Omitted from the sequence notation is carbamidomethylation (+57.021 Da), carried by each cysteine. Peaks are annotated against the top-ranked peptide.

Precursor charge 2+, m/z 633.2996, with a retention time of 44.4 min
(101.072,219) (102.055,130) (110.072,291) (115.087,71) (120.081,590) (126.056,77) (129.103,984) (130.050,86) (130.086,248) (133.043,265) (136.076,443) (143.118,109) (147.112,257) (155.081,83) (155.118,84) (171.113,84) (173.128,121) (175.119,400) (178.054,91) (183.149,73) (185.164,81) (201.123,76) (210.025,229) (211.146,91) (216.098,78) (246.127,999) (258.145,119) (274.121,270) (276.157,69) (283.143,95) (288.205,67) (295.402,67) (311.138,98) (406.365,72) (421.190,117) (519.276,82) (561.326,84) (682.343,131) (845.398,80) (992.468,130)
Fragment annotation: 147.112 [y1+], 276.157 [y2+], 519.276 [y4+], 682.343 [y5+], 845.398 [y6+], 992.468 [y7+], 274.121 [b2+], 421.190 [b3+], 129.103 [y1-H2O+], 130.086 [y1-NH3+], 258.145 [y2-H2O+], 133.043 [a1+], 246.127 [a2+], 283.143 [int(FY-CO)], 311.138 [int(FY)], 102.055 [immonium E], 120.081 [immonium F], 136.076 [immonium Y]
Plausible peptides:
  CLFYYKDEK, 99%
Mods: only the fixed ones
Theoretical neutral mass: 1264.5798 Da
Share of listed intensity explained: 66%
Precursor neutral mass: 1264.585 Da
Residues the ladder does not order: C1-L2, K6-D7

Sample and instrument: The sample was obtained from Homo sapiens. Conditions of this sample: material: colon tissue; method: LC-MS/MS, Q Exactive HF. Protease for the digest: trypsin. The peptide ions were fragmented by HCD.